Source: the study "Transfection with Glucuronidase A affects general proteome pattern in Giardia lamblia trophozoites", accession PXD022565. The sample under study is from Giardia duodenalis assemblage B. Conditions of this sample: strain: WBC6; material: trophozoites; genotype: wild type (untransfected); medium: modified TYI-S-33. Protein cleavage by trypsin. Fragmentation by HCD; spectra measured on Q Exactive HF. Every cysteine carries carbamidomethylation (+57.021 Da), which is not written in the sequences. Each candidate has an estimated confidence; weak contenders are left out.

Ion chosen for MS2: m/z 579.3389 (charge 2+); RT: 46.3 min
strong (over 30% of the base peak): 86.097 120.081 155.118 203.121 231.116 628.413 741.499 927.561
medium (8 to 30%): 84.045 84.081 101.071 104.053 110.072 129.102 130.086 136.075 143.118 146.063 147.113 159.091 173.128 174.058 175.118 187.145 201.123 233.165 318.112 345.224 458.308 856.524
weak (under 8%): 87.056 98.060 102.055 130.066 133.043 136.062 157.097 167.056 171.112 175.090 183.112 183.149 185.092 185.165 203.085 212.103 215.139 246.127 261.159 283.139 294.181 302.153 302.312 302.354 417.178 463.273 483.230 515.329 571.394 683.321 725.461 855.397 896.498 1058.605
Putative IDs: {"VMADLGIIGLR": "99%"}
Modified residues: none | Calculated monoisotopic mass: 1156.6638 Da | Mass error: -0.5 ppm | Share of listed intensity explained: 52% | Bond coverage: 9 of 10 | Species: Giardia duodenalis | Order taken from the database: G9-L10
Marked peaks: 86.097: immonium L/I; 203.121: a2; 927.561: y9; 628.413: y6; 231.116: b2; 741.499: y7; 175.118: y1; 856.524: y8; 104.053: immonium M; 143.118: int. LG-CO; 458.308: y4; 318.112: int. MAD; 345.224: y3; 1058.605: y10; 417.178: b4; 171.112: int. LG; 175.090: int. MA-CO; 571.394: y5; 302.153: b3; 203.085: int. MA